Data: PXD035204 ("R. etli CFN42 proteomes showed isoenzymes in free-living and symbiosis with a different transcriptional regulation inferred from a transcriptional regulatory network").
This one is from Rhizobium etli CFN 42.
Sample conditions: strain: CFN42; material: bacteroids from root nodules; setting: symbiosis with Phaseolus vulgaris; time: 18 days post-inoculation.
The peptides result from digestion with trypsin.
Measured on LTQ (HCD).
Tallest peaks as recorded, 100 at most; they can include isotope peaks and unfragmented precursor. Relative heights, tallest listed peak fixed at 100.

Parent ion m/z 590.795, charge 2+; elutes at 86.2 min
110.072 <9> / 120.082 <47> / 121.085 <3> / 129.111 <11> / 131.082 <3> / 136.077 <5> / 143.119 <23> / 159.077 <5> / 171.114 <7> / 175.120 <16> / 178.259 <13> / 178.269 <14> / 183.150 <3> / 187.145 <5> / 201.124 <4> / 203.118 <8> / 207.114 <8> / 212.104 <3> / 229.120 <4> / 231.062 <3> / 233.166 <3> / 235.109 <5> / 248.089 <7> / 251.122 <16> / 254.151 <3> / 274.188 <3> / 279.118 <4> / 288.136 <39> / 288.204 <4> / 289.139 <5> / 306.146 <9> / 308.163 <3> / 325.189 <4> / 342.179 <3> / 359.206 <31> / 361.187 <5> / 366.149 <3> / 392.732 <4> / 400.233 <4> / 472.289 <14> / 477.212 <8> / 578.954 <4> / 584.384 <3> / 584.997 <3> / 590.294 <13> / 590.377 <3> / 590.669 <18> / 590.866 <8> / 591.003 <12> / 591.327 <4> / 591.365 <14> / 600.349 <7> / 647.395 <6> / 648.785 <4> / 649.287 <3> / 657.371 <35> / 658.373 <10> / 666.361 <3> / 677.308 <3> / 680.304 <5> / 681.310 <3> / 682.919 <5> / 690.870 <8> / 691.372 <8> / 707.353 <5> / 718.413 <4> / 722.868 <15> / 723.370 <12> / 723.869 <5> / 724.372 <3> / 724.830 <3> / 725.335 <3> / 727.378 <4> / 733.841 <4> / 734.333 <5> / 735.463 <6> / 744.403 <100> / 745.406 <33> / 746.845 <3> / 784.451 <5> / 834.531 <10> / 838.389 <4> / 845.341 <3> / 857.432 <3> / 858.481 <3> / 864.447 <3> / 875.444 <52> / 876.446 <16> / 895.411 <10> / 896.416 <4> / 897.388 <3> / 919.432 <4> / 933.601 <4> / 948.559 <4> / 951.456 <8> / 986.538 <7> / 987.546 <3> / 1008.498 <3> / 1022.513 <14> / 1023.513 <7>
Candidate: ASFMSGQLPSR (confidence 0.99)
Modified residues: none
Formula: C50H81N15O16S
Calculated mass: 1179.5706 Da
Intensity explained: 53%
Source protein: Choline sulfatase protein (betC, Q2K0W5)
Location: 57-67
Taxon: Rhizobium etli
Order not shown by the fragments: A1-S2
Fragment matches:
120.08: imm(F)
121.09: imm(F) M+1
131.08: a2+
159.08: b2+
175.12: y1+
207.11: int. SF-CO
235.11: int. SF
251.12: int. FM-CO
279.12: int. FM
288.14: b3-H2O+
289.14: b3-H2O+ M+1
306.15: b3+
342.18: y3-NH3+
359.21: y3+
366.15: int. SFM
472.29: y4+
600.35: y5+
657.37: y6+
658.37: y6+ M+1
727.38: y7-NH3+
744.40: y7+
745.41: y7+ M+1
857.43: y8-H2O+
875.44: y8+
876.45: y8+ M+1
919.43: b9+
1022.51: y9+
1023.51: y9+ M+1